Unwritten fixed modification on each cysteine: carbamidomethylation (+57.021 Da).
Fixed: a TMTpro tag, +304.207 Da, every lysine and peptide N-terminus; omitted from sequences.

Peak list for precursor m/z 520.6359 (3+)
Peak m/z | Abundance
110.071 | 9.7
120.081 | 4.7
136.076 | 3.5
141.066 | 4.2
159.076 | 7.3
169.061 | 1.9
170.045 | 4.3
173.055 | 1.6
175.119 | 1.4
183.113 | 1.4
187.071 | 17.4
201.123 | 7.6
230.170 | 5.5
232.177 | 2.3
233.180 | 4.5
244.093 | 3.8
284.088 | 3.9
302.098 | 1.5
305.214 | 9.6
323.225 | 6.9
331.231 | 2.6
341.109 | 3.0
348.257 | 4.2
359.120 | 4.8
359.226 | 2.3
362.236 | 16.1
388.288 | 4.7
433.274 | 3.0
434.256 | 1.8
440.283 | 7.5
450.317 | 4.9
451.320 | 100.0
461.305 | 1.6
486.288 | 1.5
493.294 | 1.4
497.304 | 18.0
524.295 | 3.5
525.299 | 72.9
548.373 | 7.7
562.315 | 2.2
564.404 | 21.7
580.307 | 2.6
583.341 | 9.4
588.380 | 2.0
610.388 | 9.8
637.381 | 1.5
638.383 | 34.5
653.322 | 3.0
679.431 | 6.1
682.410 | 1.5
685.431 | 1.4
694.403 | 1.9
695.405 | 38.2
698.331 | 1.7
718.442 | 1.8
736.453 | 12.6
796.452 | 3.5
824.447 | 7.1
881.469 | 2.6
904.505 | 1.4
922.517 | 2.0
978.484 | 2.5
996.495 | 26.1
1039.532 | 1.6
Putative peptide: GYIGEGDIK [confident]
Mods: only the fixed ones
Theoretical neutral mass: 1558.8852 Da
Share of listed intensity explained: 77%
Bond coverage: 8 of 8
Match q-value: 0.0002
Protein match: Acyl-coenzyme A thioesterase 8 (Acot8, Q8VHK0)
Residues: 214-222
Neutral mass: 1558.886 Da
Interpreted peaks: 136.076 [Y immonium], 159.076 [int GE-CO], 169.061 [int GE-H2O], 173.055 [int GD], 187.071 [int GE], 244.093 [int GEG], 284.088 [int EGD-H2O], 302.098 [int EGD], 305.214 [cleaved tag], 359.120 [int GEGD], 362.236 [b1+], 451.320 [y1+], 497.304 [a2+], 525.299 [b2+], 564.404 [y2+], 610.388 [a3+], 638.383 [b3+], 679.431 [y3+], 695.405 [b4+], 718.442 [y4-H2O+], 736.453 [y4+], 796.452 [a5+], 824.447 [b5+], 881.469 [b6+], 904.505 [y6-H2O+], 922.517 [y6+], 978.484 [b7-H2O+], 996.495 [b7+]

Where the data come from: Source species: Rattus norvegicus. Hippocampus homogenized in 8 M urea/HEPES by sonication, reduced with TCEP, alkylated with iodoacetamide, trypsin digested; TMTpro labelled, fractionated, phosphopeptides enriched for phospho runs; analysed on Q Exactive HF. Sample details: material: hippocampus; time: aged (70 weeks old at start); tmt mix: ethanol gavage and water gavage rats; fraction: 23. The peptides come from proteins digested with trypsin. The mass spectrometer used for acquisition was Q Exactive HF.